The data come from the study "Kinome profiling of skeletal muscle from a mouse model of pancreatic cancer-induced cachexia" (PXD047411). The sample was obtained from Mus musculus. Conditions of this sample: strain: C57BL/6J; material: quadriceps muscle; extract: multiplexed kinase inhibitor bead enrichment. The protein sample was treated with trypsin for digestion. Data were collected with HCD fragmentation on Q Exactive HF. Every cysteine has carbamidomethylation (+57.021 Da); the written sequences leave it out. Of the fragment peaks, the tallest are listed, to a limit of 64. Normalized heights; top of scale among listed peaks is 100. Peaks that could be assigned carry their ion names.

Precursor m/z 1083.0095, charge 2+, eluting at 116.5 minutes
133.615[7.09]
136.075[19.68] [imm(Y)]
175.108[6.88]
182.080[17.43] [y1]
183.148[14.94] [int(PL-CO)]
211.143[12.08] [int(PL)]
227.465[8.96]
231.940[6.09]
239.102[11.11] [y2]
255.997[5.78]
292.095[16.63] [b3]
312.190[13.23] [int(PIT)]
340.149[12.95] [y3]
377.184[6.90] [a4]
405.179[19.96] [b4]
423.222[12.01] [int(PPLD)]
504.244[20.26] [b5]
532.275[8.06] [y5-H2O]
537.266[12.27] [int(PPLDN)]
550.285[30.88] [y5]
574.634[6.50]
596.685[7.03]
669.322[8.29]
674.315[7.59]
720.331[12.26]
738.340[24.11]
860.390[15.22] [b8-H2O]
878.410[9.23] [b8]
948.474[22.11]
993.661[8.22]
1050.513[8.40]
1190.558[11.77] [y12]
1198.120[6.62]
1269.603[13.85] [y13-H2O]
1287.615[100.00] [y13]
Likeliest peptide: GSM(ox)LVSWTPPLDNGGSPITGY
Estimated probability: 90%
Modifications: oxidation on M3
Formula: C96H145N23O32S
Error: -4.7 ppm
Explained intensity: 72%
Backbone bonds with an ion: 9 of 20
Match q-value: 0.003
Species: Mus musculus
Peptide ends: one end was not made by the enzyme
Residues whose order the peaks leave open: G1-M3, S6-T8, P10-S16, P17-I18